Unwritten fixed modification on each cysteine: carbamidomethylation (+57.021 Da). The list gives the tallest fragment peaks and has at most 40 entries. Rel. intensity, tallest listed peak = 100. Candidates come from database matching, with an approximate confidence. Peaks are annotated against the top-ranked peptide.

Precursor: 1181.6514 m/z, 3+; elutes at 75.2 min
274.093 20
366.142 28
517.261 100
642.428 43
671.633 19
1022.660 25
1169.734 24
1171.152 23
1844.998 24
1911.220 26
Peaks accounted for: y6 = 642.428, y10 = 1022.660, y11 = 1169.734, y21^2 = 1171.152
Putative peptide: YLAPTILTDVDPNSKVM(ox)QEEIFGPILPIVSVK
Probability correct: 0.60

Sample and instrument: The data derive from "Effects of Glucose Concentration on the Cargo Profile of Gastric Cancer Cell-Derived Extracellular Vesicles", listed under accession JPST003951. The analysed material came from Mus musculus. Recorded for this sample: strain: GAN-KP gastric cancer cells; material: extracellular vesicles from conditioned medium. Proteins were subjected to digestion with trypsin. MS/MS acquired on Q Exactive.